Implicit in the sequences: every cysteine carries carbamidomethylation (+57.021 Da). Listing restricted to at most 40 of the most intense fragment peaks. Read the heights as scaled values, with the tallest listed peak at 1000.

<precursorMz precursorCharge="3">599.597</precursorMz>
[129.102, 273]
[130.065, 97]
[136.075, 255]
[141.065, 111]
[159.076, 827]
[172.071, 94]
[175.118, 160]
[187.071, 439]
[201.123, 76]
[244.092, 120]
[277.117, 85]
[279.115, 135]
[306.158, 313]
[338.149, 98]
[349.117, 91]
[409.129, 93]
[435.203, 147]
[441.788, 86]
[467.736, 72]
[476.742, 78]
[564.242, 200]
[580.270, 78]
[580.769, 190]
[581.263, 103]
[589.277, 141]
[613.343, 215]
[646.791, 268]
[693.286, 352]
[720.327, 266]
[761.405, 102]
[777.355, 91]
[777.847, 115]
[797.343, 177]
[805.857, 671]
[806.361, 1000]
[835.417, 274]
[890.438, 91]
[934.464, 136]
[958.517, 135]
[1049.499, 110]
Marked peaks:
175.118	y1
306.158	y2
435.203	y3
564.242	y4
693.286	y5
806.361	y6
934.464	y7
467.736	y7(2+)
1049.499	y8
589.277	y9(2+)
646.791	y10(2+)
720.327	y11(2+)
805.857	y13(2+)
187.071	b2
244.092	b3
580.270	y9-18(2+)
580.769	y9-17(2+)
797.343	y13-17(2+)
159.076	a2
172.071	GN internal
Match: DAGNFDQN[Deamidated]KLEEEMR, probability 90% / DAGNFDQ[Deamidated]NKLEEEMR, probability 10%
Elemental formula: C73H113N21O30S
Monoisotopic mass: 1795.7683 Da
Protein: Probable ATP-dependent RNA helicase DDX46 (DDX46, Q7L014)
Species: Homo sapiens
Precursor neutral mass: 1795.769 Da

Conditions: The biological material was derived from Homo sapiens. Digestion enzyme: trypsin. The experiment used HCD for fragmentation.